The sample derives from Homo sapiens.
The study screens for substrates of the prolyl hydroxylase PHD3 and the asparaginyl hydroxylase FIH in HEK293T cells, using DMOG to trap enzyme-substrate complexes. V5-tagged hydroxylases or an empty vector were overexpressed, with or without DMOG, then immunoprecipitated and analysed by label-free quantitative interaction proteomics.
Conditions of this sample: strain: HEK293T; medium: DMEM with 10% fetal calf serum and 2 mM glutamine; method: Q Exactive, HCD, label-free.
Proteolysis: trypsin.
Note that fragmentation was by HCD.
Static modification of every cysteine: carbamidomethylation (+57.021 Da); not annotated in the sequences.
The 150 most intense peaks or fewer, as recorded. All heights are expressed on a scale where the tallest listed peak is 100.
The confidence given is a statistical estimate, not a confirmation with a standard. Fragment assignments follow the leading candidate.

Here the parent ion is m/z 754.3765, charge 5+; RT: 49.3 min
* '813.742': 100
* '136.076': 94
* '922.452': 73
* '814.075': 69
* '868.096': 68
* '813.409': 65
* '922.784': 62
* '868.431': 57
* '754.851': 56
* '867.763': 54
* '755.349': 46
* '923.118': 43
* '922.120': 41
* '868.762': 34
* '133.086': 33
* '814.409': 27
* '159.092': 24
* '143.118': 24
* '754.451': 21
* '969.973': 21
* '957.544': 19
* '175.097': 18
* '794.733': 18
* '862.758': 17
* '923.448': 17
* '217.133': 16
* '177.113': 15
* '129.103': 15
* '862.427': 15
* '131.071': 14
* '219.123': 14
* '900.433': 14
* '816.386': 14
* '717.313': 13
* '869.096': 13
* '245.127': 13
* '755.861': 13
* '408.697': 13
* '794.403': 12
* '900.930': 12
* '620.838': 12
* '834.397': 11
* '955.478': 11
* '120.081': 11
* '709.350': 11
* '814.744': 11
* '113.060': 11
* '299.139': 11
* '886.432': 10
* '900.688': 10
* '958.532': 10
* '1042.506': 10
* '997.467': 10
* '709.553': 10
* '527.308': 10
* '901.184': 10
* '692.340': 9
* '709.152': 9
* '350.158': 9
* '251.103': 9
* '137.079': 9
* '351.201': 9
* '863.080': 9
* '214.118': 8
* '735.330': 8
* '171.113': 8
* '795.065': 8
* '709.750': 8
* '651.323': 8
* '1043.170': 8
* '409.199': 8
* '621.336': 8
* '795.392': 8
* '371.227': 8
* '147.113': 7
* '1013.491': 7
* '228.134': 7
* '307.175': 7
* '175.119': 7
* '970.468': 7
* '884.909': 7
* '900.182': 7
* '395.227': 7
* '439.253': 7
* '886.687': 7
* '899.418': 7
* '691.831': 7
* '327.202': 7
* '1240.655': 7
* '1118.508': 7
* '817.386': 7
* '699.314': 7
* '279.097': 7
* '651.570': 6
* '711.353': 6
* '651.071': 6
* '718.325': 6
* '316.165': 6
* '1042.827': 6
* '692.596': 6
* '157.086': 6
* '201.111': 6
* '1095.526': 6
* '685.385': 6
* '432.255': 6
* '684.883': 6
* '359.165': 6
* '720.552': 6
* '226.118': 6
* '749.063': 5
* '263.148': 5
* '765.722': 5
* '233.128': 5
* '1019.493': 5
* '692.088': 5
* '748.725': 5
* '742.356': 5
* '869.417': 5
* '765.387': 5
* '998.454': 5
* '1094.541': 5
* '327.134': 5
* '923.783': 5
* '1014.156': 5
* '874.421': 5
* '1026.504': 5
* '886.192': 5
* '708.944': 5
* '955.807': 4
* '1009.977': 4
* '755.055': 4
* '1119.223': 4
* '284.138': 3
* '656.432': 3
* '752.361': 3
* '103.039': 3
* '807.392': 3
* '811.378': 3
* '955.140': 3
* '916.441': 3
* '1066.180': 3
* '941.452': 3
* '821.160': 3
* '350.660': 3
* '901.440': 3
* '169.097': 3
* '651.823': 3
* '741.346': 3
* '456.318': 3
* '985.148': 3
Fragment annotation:
m/z 120.08: Imm-F
m/z 136.08: Imm-Y
m/z 137.08: Imm-Y isotope
m/z 143.12: a2
m/z 159.09: Imm-W
m/z 171.11: b2
m/z 175.12: y1
m/z 316.17: PFA internal
m/z 432.26: y3
m/z 620.84: y10^2
m/z 621.34: y10^2 isotope
m/z 684.88: y11^2
m/z 685.39: y11^2 isotope
m/z 765.39: y19^3
m/z 765.72: y19^3 isotope
m/z 794.40: y20^3
m/z 794.73: y20^3 isotope
m/z 795.07: y20^3 2nd isotope
m/z 813.41: y21^3
m/z 813.74: y21^3 isotope
m/z 814.08: y21^3 2nd isotope
m/z 814.41: y21^3 3rd isotope
m/z 867.76: y22^3
m/z 868.10: y22^3 isotope
m/z 868.43: y22^3 2nd isotope
m/z 868.76: y22^3 3rd isotope
m/z 922.12: y23^3
m/z 922.45: y23^3 isotope
m/z 922.78: y23^3 2nd isotope
m/z 923.12: y23^3 3rd isotope
m/z 955.14: y24^3
m/z 957.54: y8
m/z 1240.66: y10
Top candidate: GIPFASASSSVYYGSYSRPYGSDKPWPSLLDKER
Estimated confidence: 0.90
Close rivals: none
Chemical formula: C172H251N43O53 | Mass error: +5.1 ppm | Explained intensity: 49% | From protein: NF-kappa-B-activating protein (NKAP, Q8N5F7) | Residues: 89-122 | Residues the ladder does not order: G1-I2, P3-S10, Y16-D23, P25-W26, P27-D31, K32-E33